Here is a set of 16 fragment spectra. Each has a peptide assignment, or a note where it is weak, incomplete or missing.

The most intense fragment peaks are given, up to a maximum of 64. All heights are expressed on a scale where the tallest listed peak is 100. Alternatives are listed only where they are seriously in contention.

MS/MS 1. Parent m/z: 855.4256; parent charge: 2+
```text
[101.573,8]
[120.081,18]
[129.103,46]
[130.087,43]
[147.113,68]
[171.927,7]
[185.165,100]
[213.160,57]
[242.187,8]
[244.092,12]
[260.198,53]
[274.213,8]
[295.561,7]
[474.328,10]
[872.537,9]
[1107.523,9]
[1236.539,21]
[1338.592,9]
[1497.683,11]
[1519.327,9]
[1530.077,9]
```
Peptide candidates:
#1 LVENFTTMYDTILK with a sodium ion in place of a proton (+21.982 Da) (unlocalised): weak
Precursor neutral mass: 1708.837 Da
Fragment assignments:
m/z 185.17: a2
m/z 147.11: y1
m/z 213.16: b2
m/z 260.20: y2
m/z 129.10: y1-18
m/z 130.09: y1-17
m/z 1236.54: b10
m/z 120.08: immonium F
m/z 244.09: int EN
m/z 1497.68: y12
m/z 474.33: y4
m/z 1107.52: y9
m/z 242.19: y2-18

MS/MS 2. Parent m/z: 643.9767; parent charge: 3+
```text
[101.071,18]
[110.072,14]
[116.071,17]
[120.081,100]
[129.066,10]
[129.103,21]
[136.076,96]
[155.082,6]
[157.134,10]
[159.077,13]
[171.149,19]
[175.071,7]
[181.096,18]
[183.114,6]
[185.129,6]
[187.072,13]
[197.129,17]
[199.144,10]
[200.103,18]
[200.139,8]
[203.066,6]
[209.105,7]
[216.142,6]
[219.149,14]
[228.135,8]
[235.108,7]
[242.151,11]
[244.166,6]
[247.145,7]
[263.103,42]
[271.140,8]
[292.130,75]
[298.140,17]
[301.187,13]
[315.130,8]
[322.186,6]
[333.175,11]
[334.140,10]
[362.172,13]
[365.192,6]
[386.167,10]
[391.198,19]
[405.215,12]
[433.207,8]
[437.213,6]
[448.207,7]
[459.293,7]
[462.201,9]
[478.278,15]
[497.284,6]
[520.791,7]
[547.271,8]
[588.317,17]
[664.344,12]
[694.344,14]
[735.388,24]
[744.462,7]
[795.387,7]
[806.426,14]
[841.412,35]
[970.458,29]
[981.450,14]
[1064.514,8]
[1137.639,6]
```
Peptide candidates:
#1 DALHVQMADE[+14.0157]AFC[+71.0371]IGPK: weak
Precursor neutral mass: 1928.908 Da
Fragment assignments:
m/z 120.08: immonium F
m/z 735.39: y6
m/z 129.10: y1-18
m/z 101.07: immonium Q
m/z 588.32: y5
m/z 478.28: int LHVQ
m/z 110.07: immonium H
m/z 806.43: y7
m/z 981.45: b9
m/z 187.07: b2
m/z 159.08: a2
m/z 301.19: y3
m/z 362.17: int E[+14.0157]AF
m/z 664.34: b6
m/z 1064.51: y9
m/z 795.39: b7
m/z 437.21: b4
m/z 365.19: int HVQ
m/z 322.19: int ALH
m/z 244.17: y2

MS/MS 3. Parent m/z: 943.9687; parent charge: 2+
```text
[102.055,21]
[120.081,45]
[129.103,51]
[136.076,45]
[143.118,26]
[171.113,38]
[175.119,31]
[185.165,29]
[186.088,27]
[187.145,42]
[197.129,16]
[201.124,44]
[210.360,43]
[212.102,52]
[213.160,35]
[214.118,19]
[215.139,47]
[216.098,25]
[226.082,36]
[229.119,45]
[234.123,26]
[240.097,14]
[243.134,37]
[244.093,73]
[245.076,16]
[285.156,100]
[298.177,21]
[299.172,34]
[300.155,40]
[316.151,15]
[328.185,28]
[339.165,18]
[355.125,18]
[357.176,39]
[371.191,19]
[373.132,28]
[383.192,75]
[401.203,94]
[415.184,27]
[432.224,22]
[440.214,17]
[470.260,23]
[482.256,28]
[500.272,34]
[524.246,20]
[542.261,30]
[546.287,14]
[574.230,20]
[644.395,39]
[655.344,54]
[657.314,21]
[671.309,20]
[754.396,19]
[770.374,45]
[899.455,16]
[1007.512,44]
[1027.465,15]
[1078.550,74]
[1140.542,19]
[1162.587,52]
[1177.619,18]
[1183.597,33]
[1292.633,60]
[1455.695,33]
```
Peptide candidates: no confident match
Precursor neutral mass: 1885.923 Da

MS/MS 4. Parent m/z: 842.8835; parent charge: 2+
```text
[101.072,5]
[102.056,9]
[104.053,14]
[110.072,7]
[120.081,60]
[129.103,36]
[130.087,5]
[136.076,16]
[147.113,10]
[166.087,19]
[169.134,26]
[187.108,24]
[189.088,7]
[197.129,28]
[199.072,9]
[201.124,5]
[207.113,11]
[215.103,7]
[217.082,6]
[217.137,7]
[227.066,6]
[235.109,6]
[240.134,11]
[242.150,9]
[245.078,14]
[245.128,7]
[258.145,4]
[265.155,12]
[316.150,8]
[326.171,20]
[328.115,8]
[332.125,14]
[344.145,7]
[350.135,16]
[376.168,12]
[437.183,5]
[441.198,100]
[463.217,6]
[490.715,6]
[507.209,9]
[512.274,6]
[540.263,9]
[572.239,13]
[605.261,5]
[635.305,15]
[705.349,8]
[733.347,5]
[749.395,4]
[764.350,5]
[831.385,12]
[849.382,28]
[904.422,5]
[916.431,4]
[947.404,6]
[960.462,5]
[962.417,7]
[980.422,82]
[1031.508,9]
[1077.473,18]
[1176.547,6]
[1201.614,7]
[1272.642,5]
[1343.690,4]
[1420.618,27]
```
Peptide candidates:
#1 DTEKPFMMPVEDVF: very strong
PTMs: none; Formula: C76H113N15O24S2; Precursor mass error: +0.0 ppm; Protein match: Elongation factor Tu (tuf, P33166); Location: 207-220; Organism: Bacillus subtilis; Precursor neutral mass: 1683.752 Da
Fragment assignments:
m/z 441.20: int PVED
m/z 980.42: b8
m/z 120.08: immonium F
m/z 849.38: b7
m/z 1420.62: b12
m/z 326.17: int PVE
m/z 166.09: y1
m/z 1077.47: b9
m/z 104.05: immonium M
m/z 265.16: y2
m/z 376.17: int PFM
m/z 507.21: int PFMM
m/z 199.07: b2-18
m/z 102.06: immonium E
m/z 540.26: int PVEDV
m/z 705.35: y6
m/z 328.12: b3-18
m/z 189.09: a2
m/z 344.15: int VED
m/z 962.42: b8-18
m/z 1176.55: b10
m/z 217.08: b2
m/z 490.72: b8^2

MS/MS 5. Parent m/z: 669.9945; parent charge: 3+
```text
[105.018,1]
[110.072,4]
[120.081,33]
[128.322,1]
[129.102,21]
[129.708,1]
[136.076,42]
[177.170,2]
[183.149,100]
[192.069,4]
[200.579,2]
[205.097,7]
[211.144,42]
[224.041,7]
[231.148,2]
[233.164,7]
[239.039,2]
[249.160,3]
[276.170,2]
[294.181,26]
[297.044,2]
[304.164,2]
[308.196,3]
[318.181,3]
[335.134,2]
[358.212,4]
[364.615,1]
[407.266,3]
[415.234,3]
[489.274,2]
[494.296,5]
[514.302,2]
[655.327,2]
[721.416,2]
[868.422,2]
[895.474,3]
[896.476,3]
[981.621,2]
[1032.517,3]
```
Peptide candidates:
#1 PLFGVNGSGM[+15.9949]HC[+71.0371]NLSLFK: strong
Protein match: Glutamine synthetase (glnA, P12425); Location: 235-252; Organism: Bacillus subtilis; Precursor neutral mass: 2006.962 Da
Fragment assignments:
m/z 183.15: a2
m/z 211.14: b2
m/z 120.08: immonium F
m/z 294.18: y2
m/z 129.10: y1-18
m/z 205.10: int FG
m/z 494.30: y4
m/z 358.21: b3
m/z 110.07: immonium H
m/z 407.27: y3
m/z 896.48: y7 isotope
m/z 895.47: y7
m/z 318.18: int LFG
m/z 1032.52: y8
m/z 415.23: b4
m/z 514.30: b5
m/z 304.16: int FGV
m/z 276.17: y2-18
m/z 721.42: y6

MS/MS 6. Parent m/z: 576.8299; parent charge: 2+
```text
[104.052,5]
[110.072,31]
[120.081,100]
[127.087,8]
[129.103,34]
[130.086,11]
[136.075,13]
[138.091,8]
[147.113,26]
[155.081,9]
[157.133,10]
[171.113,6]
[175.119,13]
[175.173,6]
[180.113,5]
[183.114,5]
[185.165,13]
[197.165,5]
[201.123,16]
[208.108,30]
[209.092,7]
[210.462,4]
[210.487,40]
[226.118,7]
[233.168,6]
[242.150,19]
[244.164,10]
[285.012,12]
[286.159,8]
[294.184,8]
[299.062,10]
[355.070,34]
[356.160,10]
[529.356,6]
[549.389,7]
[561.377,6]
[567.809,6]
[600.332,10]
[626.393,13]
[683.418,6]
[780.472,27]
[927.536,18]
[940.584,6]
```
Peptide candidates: unknown
Precursor neutral mass: 1151.645 Da

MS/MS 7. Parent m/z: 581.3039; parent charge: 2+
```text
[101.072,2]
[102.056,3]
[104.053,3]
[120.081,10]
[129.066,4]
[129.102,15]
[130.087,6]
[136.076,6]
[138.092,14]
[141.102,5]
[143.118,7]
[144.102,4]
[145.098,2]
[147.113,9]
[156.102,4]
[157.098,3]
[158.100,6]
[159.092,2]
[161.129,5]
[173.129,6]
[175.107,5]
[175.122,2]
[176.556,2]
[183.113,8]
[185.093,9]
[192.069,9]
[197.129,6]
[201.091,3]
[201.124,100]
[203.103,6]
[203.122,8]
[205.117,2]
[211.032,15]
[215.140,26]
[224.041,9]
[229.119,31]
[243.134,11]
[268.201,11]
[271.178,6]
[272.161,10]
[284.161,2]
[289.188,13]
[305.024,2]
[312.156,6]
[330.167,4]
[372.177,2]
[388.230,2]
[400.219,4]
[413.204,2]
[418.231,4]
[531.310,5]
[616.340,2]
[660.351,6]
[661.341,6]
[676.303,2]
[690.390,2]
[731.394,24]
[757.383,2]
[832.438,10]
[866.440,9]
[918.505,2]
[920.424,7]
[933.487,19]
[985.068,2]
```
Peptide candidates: not identified
Precursor neutral mass: 1160.593 Da

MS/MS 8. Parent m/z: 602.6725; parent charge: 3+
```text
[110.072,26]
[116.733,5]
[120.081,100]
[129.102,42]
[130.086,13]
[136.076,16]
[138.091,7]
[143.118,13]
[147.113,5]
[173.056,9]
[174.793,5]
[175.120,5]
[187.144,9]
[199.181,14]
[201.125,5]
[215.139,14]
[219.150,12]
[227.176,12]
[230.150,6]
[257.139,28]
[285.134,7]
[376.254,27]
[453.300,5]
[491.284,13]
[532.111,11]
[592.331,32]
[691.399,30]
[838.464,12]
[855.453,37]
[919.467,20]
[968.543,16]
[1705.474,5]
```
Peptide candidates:
#1 KVQLVGDDLFVTN(deam)TKK: strong
PTMs: deamidation on N13; Formula: C81H136N20O26; Precursor mass error: +1.2 ppm; Protein match: Enolase (eno, P37869); Location: 308-323; Organism: Bacillus subtilis; Precursor neutral mass: 1804.996 Da
Fragment assignments:
m/z 120.08: immonium F
m/z 129.10: y1-18
m/z 855.45: b8
m/z 592.33: y5
m/z 691.40: y6
m/z 376.25: y3
m/z 968.54: b9
m/z 491.28: y4
m/z 130.09: y1-17
m/z 838.46: y7
m/z 173.06: int GD
m/z 230.15: int TK
m/z 147.11: y1
m/z 201.13: int VT

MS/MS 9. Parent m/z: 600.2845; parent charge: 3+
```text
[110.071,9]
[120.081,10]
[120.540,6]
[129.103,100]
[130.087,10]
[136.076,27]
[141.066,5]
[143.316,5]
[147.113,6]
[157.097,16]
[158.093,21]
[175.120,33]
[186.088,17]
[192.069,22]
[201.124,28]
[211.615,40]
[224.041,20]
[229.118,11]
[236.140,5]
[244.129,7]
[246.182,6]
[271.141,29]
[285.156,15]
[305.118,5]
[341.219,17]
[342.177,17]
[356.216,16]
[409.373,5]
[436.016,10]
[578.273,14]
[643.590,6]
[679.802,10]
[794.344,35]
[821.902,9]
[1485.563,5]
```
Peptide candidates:
#1 GVNAVYGTDKSESAMNR: strong
PTMs: none; Formula: C73H119N23O28S; Precursor mass error: +0.1 ppm; Protein match: NAD-dependent malic enzyme 1 (mleA, P54572); Location: 283-299; Organism: Bacillus subtilis; Precursor neutral mass: 1797.832 Da
Fragment assignments:
m/z 129.10: a2
m/z 794.34: y7
m/z 175.12: y1
m/z 271.14: b3
m/z 136.08: immonium Y
m/z 158.09: y1-17
m/z 186.09: int NA
m/z 342.18: b4
m/z 157.10: b2
m/z 285.16: int VNA
m/z 578.27: y5
m/z 679.80: y12^2
m/z 244.13: int DK

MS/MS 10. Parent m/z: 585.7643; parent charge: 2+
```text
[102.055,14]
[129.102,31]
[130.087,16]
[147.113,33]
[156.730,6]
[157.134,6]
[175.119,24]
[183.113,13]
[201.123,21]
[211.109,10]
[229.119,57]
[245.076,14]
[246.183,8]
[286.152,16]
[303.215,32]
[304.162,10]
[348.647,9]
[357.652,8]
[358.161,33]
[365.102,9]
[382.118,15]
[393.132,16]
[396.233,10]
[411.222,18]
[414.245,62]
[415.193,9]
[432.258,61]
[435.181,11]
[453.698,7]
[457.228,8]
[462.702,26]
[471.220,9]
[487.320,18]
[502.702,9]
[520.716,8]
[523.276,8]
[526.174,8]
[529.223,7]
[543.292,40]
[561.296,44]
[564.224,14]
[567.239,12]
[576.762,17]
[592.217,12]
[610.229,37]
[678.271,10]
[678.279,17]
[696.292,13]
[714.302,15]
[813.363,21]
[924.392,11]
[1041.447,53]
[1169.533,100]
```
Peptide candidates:
#1 LDEVEEERK with an aluminium ion in place of three protons (+23.958 Da) (unlocalised): strong
Protein match: Adenylosuccinate synthetase (purA, P29726); Location: 112-120; Organism: Bacillus subtilis; Precursor neutral mass: 1169.514 Da
Fragment assignments:
m/z 414.25: y3-18
m/z 432.26: y3
m/z 229.12: b2
m/z 561.30: y4
m/z 543.29: y4-18
m/z 610.23: b5
m/z 147.11: y1
m/z 358.16: b3
m/z 303.22: y2
m/z 129.10: y1-18
m/z 462.70: y7-18^2
m/z 201.12: a2
m/z 813.36: y6
m/z 576.76: precursor-18^2
m/z 286.15: int ER
m/z 130.09: y1-17
m/z 714.30: y5
m/z 382.12: int EVE(al)
m/z 102.06: immonium E
m/z 245.08: int DE
m/z 696.29: y5-18
m/z 592.22: b5-18
m/z 924.39: y7-18
m/z 211.11: b2-18
m/z 348.65: y5-18^2
m/z 415.19: int EER
m/z 357.65: y5^2
m/z 520.72: y8-17^2
m/z 457.23: b4
m/z 529.22: y8^2

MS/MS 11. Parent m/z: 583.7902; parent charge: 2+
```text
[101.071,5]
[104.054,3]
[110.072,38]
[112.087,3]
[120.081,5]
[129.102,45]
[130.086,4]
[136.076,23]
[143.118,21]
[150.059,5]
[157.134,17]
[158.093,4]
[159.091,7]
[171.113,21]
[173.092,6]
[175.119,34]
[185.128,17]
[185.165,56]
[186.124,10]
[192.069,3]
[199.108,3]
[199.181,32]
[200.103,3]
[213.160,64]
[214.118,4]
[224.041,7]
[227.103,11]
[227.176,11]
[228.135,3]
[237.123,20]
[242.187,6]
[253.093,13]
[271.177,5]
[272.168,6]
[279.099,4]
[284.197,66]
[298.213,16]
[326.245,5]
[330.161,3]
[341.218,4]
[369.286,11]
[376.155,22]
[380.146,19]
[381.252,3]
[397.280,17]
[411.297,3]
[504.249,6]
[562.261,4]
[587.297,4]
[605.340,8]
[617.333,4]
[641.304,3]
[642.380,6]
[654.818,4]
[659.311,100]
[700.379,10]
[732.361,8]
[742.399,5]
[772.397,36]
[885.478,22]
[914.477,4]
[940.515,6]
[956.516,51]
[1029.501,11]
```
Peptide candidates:
#1 VATYDLKPEM: strong
PTMs: none; Formula: C52H83N11O17S; Precursor mass error: -2.6 ppm; Protein match: 2,3-bisphosphoglycerate-independent phosphoglycerate mutase (gpmI, P39773); Location: 365-374; Organism: Bacillus subtilis; Precursor neutral mass: 1165.566 Da
Fragment assignments:
m/z 136.08: immonium Y
m/z 376.16: y3
m/z 143.12: a2
m/z 171.11: b2
m/z 732.36: y6
m/z 504.25: y4
m/z 150.06: y1
m/z 279.10: y2
m/z 617.33: y5
m/z 104.05: immonium M

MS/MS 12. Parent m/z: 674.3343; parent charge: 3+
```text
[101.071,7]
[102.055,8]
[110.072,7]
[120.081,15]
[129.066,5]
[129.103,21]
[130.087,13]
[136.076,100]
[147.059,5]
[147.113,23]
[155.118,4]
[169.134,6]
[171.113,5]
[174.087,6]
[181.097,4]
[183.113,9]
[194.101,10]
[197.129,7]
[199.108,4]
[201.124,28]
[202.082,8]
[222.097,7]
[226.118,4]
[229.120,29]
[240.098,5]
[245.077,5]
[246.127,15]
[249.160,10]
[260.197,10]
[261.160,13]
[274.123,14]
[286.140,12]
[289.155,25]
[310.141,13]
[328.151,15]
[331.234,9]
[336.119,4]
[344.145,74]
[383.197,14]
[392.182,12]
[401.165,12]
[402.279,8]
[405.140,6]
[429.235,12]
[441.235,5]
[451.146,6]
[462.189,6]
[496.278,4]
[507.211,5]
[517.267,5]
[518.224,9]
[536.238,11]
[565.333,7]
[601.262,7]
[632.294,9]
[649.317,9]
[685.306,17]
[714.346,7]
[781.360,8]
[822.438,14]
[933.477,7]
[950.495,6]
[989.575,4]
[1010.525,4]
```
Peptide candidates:
#1 VC[+71.0371]PTELEDLQEQYAALK: strong
Protein match: Alkyl hydroperoxide reductase C (ahpC, P80239); Location: 46-62; Organism: Bacillus subtilis; Precursor neutral mass: 2019.981 Da
Fragment assignments:
m/z 136.08: immonium Y
m/z 147.11: y1
m/z 129.10: y1-18
m/z 685.31: int PTELED
m/z 246.13: a2
m/z 328.15: int PTE
m/z 274.12: b2
m/z 822.44: y7
m/z 130.09: y1-17
m/z 310.14: int PTE-18
m/z 260.20: y2
m/z 331.23: y3
m/z 102.06: immonium E
m/z 565.33: y5
m/z 714.35: b6
m/z 101.07: immonium Q
m/z 933.48: y8-17
m/z 601.26: b5
m/z 950.50: y8
m/z 441.24: int PTEL

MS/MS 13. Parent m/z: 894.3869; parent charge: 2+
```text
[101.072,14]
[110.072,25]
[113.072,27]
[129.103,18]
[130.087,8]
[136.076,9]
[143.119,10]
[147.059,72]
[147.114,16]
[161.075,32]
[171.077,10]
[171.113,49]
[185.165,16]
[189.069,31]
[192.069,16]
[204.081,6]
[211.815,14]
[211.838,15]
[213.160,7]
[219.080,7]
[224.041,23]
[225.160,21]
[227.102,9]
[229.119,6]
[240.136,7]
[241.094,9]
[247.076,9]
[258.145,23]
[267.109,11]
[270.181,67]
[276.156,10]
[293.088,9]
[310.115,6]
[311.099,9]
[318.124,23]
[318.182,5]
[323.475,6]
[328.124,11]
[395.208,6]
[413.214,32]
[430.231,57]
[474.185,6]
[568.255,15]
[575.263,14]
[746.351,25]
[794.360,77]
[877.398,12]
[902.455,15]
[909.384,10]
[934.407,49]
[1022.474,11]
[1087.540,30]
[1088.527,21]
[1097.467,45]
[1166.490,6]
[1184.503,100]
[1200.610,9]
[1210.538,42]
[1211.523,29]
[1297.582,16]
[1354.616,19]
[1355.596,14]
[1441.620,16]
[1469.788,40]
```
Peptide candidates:
#1 GGGC[+71.0371]SGLSYGMGFEHEK at M+1: strong
Protein match: Uncharacterized protein SufA (sufA, O32113); Location: 35-51; Organism: Bacillus subtilis; Precursor neutral mass: 1786.759 Da (M+1 peak)
Fragment assignments:
m/z 1184.50: y10
m/z 934.41: y8
m/z 1097.47: y9
m/z 413.21: y3
m/z 746.35: y6
m/z 110.07: immonium H
m/z 258.15: y2-18
m/z 1354.62: y12
m/z 129.10: y1-18
m/z 147.11: y1
m/z 1297.58: y11
m/z 1441.62: y13
m/z 877.40: y7
m/z 276.16: y2
m/z 136.08: immonium Y
m/z 130.09: y1-17
m/z 1166.49: y10-18
m/z 395.21: y3-18

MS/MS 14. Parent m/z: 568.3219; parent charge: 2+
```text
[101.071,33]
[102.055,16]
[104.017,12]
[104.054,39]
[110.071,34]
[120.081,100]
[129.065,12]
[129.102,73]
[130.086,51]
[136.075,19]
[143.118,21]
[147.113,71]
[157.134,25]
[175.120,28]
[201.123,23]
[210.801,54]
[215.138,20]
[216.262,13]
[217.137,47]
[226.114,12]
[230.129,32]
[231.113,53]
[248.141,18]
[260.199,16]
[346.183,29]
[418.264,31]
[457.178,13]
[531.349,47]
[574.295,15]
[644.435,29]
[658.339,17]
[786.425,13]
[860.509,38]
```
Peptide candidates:
#1 QFTDILGTIK: very strong
PTMs: none; Formula: C52H86N12O16; Precursor mass error: +0.7 ppm; Protein match: Glutamine synthetase (glnA, P12425); Location: 24-33; Organism: Bacillus subtilis; Precursor neutral mass: 1134.629 Da
Fragment assignments:
m/z 120.08: immonium F
m/z 129.10: y1-18
m/z 147.11: y1
m/z 130.09: y1-17
m/z 531.35: y5
m/z 860.51: y8
m/z 101.07: a1
m/z 418.26: y4
m/z 644.44: y6
m/z 215.14: int TI
m/z 248.14: a2
m/z 260.20: y2

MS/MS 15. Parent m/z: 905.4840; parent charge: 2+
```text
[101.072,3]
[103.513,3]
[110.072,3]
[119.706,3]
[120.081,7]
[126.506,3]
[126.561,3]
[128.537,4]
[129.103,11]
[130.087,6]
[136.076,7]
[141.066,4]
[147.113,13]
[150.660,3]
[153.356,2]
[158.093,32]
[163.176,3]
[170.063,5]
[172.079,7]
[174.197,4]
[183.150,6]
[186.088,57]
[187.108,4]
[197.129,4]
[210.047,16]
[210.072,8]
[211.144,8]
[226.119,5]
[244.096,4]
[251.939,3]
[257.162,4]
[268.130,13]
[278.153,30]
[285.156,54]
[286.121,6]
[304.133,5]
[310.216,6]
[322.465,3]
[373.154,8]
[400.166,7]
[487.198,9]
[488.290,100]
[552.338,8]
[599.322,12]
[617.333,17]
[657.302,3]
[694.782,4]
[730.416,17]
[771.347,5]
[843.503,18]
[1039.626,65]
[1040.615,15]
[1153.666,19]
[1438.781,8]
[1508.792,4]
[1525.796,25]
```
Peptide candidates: none found
Precursor neutral mass: 1808.953 Da

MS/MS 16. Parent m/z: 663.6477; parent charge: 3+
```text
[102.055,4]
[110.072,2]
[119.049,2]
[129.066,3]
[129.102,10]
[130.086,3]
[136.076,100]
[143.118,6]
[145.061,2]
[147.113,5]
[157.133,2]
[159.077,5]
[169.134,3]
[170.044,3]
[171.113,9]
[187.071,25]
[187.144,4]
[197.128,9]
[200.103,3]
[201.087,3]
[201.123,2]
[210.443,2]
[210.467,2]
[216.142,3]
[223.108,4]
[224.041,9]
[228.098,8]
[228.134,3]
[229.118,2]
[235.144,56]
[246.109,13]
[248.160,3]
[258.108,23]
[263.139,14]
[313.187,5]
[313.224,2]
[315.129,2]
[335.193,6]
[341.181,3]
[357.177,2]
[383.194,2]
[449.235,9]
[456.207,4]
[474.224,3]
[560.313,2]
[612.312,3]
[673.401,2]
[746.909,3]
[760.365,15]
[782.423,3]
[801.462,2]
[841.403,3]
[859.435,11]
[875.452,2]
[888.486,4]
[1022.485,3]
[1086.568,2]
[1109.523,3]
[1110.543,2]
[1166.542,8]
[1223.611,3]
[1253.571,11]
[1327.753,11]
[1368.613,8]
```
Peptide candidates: unknown
Precursor neutral mass: 1987.921 Da

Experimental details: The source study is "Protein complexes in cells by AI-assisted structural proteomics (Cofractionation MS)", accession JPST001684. Sampled organism(s): Bacillus subtilis subsp. subtilis str. 168. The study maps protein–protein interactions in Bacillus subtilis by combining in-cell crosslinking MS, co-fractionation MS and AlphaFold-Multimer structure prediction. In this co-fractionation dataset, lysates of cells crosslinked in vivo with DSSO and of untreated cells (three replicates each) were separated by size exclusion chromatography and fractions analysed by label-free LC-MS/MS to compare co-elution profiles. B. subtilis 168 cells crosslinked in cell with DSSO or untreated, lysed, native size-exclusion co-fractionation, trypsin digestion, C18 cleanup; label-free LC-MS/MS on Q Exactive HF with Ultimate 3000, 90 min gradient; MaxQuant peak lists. Digestion protease: trypsin.